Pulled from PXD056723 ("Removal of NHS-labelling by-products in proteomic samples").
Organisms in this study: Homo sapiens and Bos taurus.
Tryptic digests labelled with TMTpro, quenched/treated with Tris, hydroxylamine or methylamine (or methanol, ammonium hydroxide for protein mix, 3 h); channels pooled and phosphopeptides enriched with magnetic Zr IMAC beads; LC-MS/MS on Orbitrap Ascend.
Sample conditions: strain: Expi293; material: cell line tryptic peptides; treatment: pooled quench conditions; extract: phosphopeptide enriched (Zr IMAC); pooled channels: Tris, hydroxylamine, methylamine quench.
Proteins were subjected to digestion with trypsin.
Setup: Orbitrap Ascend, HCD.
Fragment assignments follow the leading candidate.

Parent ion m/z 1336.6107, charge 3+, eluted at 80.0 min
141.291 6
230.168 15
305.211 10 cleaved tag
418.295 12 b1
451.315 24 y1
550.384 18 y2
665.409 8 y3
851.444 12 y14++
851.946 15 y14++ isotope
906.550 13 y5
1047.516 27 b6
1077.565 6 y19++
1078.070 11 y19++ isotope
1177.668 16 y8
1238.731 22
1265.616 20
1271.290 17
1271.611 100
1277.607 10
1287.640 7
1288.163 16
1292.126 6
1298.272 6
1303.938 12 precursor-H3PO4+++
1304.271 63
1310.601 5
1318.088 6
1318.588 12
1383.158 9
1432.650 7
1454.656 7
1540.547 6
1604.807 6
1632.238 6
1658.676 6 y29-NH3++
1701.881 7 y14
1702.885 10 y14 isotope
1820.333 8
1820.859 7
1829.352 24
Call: (tmtpro)-LQEEQDGGS(ph)S(ph)DEDRAGPAPPGASDGVDIQDVK(tmtpro) (probable)
PTMs: a TMTpro tag on the N-terminus, phosphorylation on S9, phosphorylation on S10 and a TMTpro tag on K32; Chemical formula: C147[13C]14H259N41[15N]4O69P2; Precursor error: +3.4 ppm; Share of listed intensity explained: 35%; Residues the ladder does not order: Q2-D6, G7-D13, R14-A18, P19-D24, G25-D27, I28-Q29